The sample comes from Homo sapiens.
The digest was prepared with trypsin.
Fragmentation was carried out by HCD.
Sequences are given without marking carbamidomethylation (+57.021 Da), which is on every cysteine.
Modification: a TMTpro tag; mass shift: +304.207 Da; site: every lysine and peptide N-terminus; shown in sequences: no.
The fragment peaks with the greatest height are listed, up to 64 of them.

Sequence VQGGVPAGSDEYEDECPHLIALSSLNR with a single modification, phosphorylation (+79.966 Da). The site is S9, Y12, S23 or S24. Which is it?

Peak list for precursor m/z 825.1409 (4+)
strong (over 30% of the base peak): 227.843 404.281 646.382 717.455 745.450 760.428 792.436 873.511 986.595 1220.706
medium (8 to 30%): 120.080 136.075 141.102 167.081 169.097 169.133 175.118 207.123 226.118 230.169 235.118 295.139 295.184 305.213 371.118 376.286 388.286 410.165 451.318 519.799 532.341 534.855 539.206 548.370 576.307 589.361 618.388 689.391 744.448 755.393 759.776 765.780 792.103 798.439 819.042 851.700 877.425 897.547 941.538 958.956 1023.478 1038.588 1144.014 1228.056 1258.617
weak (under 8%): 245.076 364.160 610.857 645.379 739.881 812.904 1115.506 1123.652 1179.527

It is S9, and not Y12, that fits y16²⁺ at 958.956 and y17²⁺ at 1023.478. The modification must be on S9, not on S23, to fit y7 at 760.428, y8 at 873.511 and y9 at 986.595. S9, not S24, is consistent with y7 at 760.428, y8 at 873.511 and y9 at 986.595. The modification is assigned to S9: VQGGVPAGS(ph)DEYEDECPHLIALSSLNR.

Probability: 0.99
Fragment ions: b4 = 646.38; b5 = 745.45; y8 = 873.51; y7 = 760.43; a5 = 717.46; y9 = 986.60; y11 = 1220.71; b1 = 404.28; whole tag = 305.21; internal PA-CO = 141.10; y1 = 175.12; imm Y = 136.08; y22³⁺ = 851.70; internal PA = 169.10; y5 = 576.31; internal PAG = 226.12; internal PH = 235.12; y6 = 689.39; y22-H3PO4²⁺ = 1228.06; y20-H3PO4²⁺ = 1144.01; a1 = 376.29; b2 = 532.34; b3 = 589.36; y13²⁺ = 755.39; y16²⁺ = 958.96; y15²⁺ = 877.43; internal PH-CO = 207.12; a4 = 618.39; y17²⁺ = 1023.48; y10 = 1123.65; y14²⁺ = 812.90; y21-H3PO4²⁺ = 1179.53; internal DE = 245.08; y11²⁺ = 610.86; y19-H3PO4²⁺ = 1115.51